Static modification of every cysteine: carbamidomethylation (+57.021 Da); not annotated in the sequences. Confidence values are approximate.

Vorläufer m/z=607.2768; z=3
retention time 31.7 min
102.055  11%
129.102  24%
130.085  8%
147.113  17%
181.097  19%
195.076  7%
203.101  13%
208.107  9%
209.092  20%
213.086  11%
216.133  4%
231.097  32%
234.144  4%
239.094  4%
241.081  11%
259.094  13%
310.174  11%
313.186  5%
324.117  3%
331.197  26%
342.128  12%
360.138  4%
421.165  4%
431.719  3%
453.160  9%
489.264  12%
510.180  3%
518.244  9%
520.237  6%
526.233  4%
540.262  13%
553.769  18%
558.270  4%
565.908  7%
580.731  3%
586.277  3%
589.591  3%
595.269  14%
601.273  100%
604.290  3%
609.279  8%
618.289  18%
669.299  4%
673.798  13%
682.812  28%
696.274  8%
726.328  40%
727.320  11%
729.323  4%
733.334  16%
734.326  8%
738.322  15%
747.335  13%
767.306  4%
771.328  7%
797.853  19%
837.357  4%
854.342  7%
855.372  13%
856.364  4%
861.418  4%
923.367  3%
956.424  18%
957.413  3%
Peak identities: {"147.113": "y1", "234.144": "y2", "331.197": "y3", "489.264": "y5", "604.290": "y6", "733.334": "y7", "861.418": "y8", "518.244": "y10^2+", "553.769": "y11^2+", "618.289": "y12^2+", "682.812": "y13^2+", "747.335": "y14^2+", "797.853": "y15^2+", "837.357": "b16^2+", "129.102": "y1-H2O", "130.085": "y1-NH3", "216.133": "y2-H2O", "313.186": "y3-H2O", "586.277": "y6-H2O", "609.279": "y12-H2O^2+", "673.798": "y13-H2O^2+", "738.322": "y14-H2O^2+", "208.107": "b2-H2O", "209.092": "b2-NH3", "696.274": "b6-H2O", "854.342": "b8-H2O", "601.273": "p-H2O^3+", "203.101": "int. TE-CO", "213.086": "int. TE-H2O", "231.097": "int. TE", "241.081": "int. EE-H2O", "259.094": "int. EE", "342.128": "int. TEE-H2O", "360.138": "int. TEE", "102.055": "E immonium"}
Match: QPTEEEASSKEDSAPSK, 99%
Chemical formula: C73H118N20O34 | Calculated mass: 1818.8119 Da | Mass error: -1.8 ppm | Intensity explained: 69% | From protein: Splicing factor 3A subunit 1 (SF3A1, Q15459) | Protein positions: 21-37 | Taxon: Homo sapiens | Neutral mass: 1818.809 Da | Order not shown by the fragments: Q1-P2, S13-A14

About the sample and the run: The sample was obtained from Homo sapiens. Digestion was done with trypsin. Precursor fragmentation: HCD.